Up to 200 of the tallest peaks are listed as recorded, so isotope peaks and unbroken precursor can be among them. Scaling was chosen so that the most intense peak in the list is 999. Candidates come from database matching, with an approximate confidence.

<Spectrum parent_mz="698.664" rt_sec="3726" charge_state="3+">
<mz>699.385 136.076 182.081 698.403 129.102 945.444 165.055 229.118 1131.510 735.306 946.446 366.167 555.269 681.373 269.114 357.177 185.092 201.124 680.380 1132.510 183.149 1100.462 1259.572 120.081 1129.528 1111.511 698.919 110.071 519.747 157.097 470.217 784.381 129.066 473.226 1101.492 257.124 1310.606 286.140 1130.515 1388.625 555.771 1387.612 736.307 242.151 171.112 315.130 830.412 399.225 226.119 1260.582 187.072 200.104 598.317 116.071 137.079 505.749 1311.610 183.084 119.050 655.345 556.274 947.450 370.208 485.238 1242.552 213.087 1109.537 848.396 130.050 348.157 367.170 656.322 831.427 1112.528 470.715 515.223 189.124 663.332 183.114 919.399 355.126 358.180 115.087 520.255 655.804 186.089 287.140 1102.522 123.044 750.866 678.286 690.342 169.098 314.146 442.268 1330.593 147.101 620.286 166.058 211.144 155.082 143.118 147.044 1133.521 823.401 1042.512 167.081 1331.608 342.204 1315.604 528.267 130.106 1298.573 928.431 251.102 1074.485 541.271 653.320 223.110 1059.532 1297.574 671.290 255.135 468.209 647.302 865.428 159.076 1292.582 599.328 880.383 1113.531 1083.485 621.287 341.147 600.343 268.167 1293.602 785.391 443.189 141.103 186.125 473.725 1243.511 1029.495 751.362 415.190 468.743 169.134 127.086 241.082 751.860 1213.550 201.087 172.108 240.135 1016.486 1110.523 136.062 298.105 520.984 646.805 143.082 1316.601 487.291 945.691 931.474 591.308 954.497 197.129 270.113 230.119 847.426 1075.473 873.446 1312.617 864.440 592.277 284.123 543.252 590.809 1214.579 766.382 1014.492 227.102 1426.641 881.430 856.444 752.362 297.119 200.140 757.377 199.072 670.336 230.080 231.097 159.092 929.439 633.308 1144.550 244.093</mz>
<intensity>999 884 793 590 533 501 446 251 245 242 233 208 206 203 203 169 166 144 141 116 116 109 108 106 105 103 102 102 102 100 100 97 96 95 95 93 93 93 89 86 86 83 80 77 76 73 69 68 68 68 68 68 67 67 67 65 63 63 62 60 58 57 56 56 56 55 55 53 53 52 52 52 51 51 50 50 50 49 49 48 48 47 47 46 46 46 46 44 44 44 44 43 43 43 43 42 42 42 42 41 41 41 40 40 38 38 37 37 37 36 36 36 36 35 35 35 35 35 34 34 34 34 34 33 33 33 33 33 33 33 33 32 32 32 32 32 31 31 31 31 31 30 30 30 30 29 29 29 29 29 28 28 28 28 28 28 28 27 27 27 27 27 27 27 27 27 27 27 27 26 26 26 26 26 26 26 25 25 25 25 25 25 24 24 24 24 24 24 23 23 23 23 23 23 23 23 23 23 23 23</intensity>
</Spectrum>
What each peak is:
182.081 → y_1
269.114 → y_2
366.167 → y_3
880.383 → y_7
1100.462 → y_9
1213.550 → y_10
1310.606 → y_11
655.804 → y_11++
848.396 → y_15++
229.118 → b_2
342.204 → b_3
399.225 → b_4
598.317 → b_6
655.345 → b_7
784.381 → b_8
881.430 → b_9
251.102 → y_2-H2O
348.157 → y_3-H2O
1292.582 → y_11-H2O
646.805 → y_11-H2O++
647.302 → y_11-NH3++
766.382 → b_8-H2O
201.124 → a_2
242.151 → internal IGA
257.124 → internal GAQ
268.167 → internal PLG
284.123 → internal GEP
286.140 → internal DIG
297.119 → internal QGE-H2O
314.146 → internal GAQG
315.130 → internal QGE
357.177 → internal DIGA
370.208 → internal IGAQ
515.223 → internal RQDD
136.076 → imm Y
137.079 → imm Y M+1
183.084 → y_1 M+1
230.119 → b_2 M+1
358.180 → internal DIGA M+1
367.170 → y_3 M+1
785.391 → b_8 M+1
1311.610 → y_11 M+1
1312.617 → y_11 M+2
Proposed sequence: LDIGAQGEPLGYRQDDPSY (almost certain)
Modified residues: none | Calculated monoisotopic mass: 2092.9702 Da | Backbone bonds with an ion: 12 of 18 | Protein: Catenin beta-1 (CTNNB1, P35222) | Protein positions: 698-716 | Species: Homo sapiens | Observed mass: 2092.970 Da

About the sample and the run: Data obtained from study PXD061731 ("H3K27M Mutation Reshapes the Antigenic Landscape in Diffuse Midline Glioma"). The sample under study is from Homo sapiens. Cell pellets lysed in CHAPS buffer; HLA-I complexes immunoprecipitated with W6/32 on magnetic protein A beads; acid elution, C18 cleanup, stepwise acetonitrile fractions pooled into three pools; nanoLC C18 90-min gradient, Orbitrap Exploris 480 DDA, HCD. The sample: strain: BT245; material: cells; genotype: H3K27M knockout (mutant H3F3A allele disrupted); health: diffuse midline glioma, H3K27-altered; treatment: untreated; medium: tumour stem medium; extract: HLA class I immunoprecipitation (W6/32). Digestion protocol: none (no protease). The instrument in this experiment was Orbitrap Exploris 480; ions were fragmented by HCD.